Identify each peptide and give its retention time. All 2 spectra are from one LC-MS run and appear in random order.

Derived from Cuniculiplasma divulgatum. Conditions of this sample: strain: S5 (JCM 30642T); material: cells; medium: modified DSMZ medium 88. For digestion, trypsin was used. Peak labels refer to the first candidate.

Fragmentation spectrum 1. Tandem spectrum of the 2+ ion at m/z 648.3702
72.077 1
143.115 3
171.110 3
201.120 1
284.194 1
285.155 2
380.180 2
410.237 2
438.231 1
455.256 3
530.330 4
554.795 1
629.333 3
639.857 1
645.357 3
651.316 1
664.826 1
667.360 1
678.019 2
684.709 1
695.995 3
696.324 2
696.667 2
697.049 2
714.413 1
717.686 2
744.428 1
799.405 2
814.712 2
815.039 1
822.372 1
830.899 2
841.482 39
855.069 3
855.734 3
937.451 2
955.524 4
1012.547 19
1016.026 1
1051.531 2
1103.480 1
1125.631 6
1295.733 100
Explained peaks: 171.11: b2 | 284.19: b3 | 285.16: LGN internal | 438.23: b5-17 | 455.26: b5 | 530.33: y4 | 639.86: p-17^2+ | 645.36: y5 | 744.43: y6 | 841.48: y7 | 955.52: y8 | 1012.55: y9 | 1125.63: y10 | 1295.73: p
Plausible peptides:
- AVLGNPVDEILR (0.99)
Elution time: 63.5 minutes

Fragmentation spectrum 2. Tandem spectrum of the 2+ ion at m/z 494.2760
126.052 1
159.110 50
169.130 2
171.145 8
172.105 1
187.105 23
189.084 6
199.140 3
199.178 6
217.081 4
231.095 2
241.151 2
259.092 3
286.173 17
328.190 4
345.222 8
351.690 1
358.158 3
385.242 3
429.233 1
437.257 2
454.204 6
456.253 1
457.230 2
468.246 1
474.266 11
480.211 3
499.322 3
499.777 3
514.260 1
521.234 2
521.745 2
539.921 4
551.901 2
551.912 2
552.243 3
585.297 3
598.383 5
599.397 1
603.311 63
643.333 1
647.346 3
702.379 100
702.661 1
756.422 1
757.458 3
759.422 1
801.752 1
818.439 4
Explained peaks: 187.11: b2 | 231.10: EE-28 internal | 259.09: EE internal | 286.17: b3 | 345.22: y3 | 351.69: y6^2+ | 358.16: VEE internal | 385.24: b4 | 456.25: y4-18 | 457.23: VVEE internal | 474.27: y4 | 585.30: y5-18 | 603.31: y5 | 643.33: b6 | 702.38: y6 | 756.42: b7
Plausible peptides:
- SVVVEELGR (0.99)
Elution time: 45.5 minutes